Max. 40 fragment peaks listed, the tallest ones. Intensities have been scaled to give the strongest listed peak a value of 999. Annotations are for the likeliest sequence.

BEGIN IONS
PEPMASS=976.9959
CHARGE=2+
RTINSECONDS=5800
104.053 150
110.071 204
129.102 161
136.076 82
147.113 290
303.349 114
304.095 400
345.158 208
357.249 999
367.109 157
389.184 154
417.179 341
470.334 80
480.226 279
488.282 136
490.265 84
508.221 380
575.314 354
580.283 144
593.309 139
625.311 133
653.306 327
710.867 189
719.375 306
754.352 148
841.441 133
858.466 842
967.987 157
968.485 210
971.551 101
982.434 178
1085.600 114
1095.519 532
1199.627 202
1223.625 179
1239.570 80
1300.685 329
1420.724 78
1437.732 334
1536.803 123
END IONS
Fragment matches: imm(M) at 104.053, imm(H) at 110.071, y1-H2O at 129.102, y1 at 147.113, b3 at 304.095, a4 at 389.184, b4 at 417.179, y4 at 488.282, y5 at 575.314, a6 at 625.311, b6 at 653.306, y13-NH3^2 at 710.867, y13^2 at 719.375, b7 at 754.352, y8-NH3 at 841.441, y8 at 858.466, p-H2O^2 at 967.987, p-NH3^2 at 968.485, y9 at 971.551, b9 at 982.434, y10 at 1085.600, b10 at 1095.519, y11 at 1199.627, y12 at 1300.685, y13-NH3 at 1420.724, y13 at 1437.732, y14 at 1536.803
Match: GDMIVHTNNLPSVSNNLK
How sure: 0.99
Chemical formula: C82H137N25O28S; Calculated mass: 1951.9786 Da; Intensity explained: 69%; Bond coverage: 11 of 17; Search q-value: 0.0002; Observed mass: 1951.977 Da; Order taken from the database: G1-M3, P11-V13, N15-L17

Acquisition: Recorded for this sample: organism: microbial mat metagenome (Epsilon- and Gammaproteobacteria); material: filamentous microbial biofilm; setting: shallow-water marine gas vent, about 3 m depth; extract: total protein, Laemmli buffer and urea, in-gel trypsin digest; method: label-free nanoLC-MS/MS, C18, Q Exactive HF, data-dependent acquisition. The digest was prepared with trypsin.